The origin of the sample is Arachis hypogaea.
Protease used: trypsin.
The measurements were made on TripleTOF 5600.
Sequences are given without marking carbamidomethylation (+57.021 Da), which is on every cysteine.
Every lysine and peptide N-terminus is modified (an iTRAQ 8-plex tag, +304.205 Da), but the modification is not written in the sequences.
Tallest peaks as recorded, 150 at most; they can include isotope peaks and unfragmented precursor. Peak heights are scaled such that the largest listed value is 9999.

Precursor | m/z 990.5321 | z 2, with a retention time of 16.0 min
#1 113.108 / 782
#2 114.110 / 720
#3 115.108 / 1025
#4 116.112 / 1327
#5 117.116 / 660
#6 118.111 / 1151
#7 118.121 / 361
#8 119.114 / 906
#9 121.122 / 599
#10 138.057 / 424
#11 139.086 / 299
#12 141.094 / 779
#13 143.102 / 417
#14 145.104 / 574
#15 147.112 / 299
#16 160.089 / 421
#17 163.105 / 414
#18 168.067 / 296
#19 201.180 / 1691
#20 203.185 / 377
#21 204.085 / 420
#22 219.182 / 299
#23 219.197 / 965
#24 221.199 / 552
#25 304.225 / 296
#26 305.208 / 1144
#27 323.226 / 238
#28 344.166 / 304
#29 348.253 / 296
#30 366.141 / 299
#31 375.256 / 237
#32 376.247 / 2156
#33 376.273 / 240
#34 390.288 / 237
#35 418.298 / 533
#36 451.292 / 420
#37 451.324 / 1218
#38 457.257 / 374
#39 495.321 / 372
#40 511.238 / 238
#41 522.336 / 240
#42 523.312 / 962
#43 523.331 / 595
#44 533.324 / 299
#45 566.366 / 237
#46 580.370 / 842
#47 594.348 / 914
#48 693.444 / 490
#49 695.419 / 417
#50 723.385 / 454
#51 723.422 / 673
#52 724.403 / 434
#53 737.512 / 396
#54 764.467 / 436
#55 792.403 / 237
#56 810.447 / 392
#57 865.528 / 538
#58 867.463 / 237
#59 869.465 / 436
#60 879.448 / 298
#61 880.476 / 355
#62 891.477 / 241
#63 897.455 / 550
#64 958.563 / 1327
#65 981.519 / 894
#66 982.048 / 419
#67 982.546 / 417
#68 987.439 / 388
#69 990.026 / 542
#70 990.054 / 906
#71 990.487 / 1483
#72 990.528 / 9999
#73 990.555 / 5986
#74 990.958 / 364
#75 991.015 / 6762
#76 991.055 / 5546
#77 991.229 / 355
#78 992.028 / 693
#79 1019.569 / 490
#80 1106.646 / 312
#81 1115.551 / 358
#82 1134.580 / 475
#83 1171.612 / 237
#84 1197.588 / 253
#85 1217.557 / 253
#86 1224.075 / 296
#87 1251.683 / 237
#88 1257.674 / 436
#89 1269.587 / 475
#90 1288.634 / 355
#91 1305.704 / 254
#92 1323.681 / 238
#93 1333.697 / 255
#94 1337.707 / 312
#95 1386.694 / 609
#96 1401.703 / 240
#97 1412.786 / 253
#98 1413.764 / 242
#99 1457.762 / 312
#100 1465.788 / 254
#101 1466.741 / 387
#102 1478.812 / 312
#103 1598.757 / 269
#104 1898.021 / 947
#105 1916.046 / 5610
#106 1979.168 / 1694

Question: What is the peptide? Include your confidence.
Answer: AFAESSM[Oxidation]ATALEK
How sure: high, 99%
Next best: none

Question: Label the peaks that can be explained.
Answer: reporter (113.108) | reporter (114.110) | reporter (115.108) | reporter (116.112) | reporter (117.116) | reporter (118.111) | reporter (118.121) | reporter (119.114) | reporter (121.122) | a1 (348.253) | b1 (376.247) | y1 (451.324) | a2 (495.321) | b2 (523.312) | a3 (566.366) | y2 (580.370) | b3 (594.348) | y3 (693.444) | b4 (723.385) | y4 (764.467) | b5-18 (792.403) | y5 (865.528) | a6 (869.465) | b6-18 (879.448) | b6 (897.455) | precursor-18^2 (981.519) | precursor^2 (990.528) | b8 (1115.551) | y9 (1257.674) | b10-18 (1269.587) | y10 (1386.694) | y11 (1457.762)

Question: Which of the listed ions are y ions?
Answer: y1, y2, y3, y4, y5, y9, y10 and y11.